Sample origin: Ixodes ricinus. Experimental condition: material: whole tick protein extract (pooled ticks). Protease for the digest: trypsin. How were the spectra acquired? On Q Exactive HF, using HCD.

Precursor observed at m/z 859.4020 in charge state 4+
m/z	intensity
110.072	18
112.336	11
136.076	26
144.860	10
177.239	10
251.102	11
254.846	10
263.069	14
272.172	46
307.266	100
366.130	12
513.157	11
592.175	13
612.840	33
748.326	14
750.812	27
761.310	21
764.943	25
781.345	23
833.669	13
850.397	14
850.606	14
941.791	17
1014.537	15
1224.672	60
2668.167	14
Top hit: YSDM(ox)VVTTEDGHSFHHDHVPIYSHLLEPR - highly likely
Modifications: oxidation on M4
Matched intensity: 43%
Cleavages seen: 6 of 28
Explained peaks: imm H 110.072, imm Y 136.076, b2 251.102, int DM(ox) 263.069, y2 272.172, b3 366.130, y10(2+) 612.840, y24(3+) 941.791, y8 1014.537, y10 1224.672